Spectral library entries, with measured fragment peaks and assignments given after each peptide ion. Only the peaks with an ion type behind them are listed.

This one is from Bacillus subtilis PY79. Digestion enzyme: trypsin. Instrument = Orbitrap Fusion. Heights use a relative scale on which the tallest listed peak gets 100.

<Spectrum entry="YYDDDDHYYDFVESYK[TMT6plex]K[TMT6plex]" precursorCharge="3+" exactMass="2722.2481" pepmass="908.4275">
<mz>136.076 230.171 110.071 376.277 299.140 1636.909 983.637 1358.816 1112.681 1799.976 1473.843 1211.746 924.306 225.099 896.313 253.094 442.163 273.135 733.538 279.098 368.122 327.135 120.081 301.130 416.158 346.090 358.267</mz>
<rel_int>100 78 63 46 42 41 38 38 33 32 25 24 21 20 18 18 14 13 11 11 11 11 9 9 7 6 6</rel_int>
<annotation>"Y immonium" "tag ion" "H immonium" "y1" "a2" "y9" "y4" "y7" "y5" "y10" "y8" "y6" "b7" "int DH-28" "a7" "int DH" "b3" "int HY-28" "y2" "int YD" "int DDH" "b2" "F immonium" "int HY" "int DHY" "int DDD" "y1-18"</annotation>
</Spectrum>
Probability: 99%

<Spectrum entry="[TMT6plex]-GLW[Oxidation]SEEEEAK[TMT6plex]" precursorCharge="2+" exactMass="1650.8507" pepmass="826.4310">
<mz>230.170 287.192 372.281 400.276 376.276 447.314 602.351 818.427 947.469 1205.555 1234.580 1050.517 834.442 1076.511 705.400 689.384 576.357 919.473 790.431 1048.517 1177.558 259.197 1276.590 661.388 963.485 574.355 1252.591 558.349 945.474 687.391</mz>
<rel_int>100 63 57 42 39 37 33 31 31 29 25 23 22 22 22 19 16 14 14 14 11 11 10 10 9 8 7 6 5 5</rel_int>
<annotation>"tag ion" "b1" "a2" "b2" "y1" "y2" "b3" "b5" "b6" "b8" "y8-18" "y7" "y5" "b7" "y4" "b4" "y3" "a6" "a5" "a7" "a8" "a1" "b9" "a4" "y6" "a3" "y8" "y3-18" "y6-18" "y4-18"</annotation>
</Spectrum>
Probability: 90%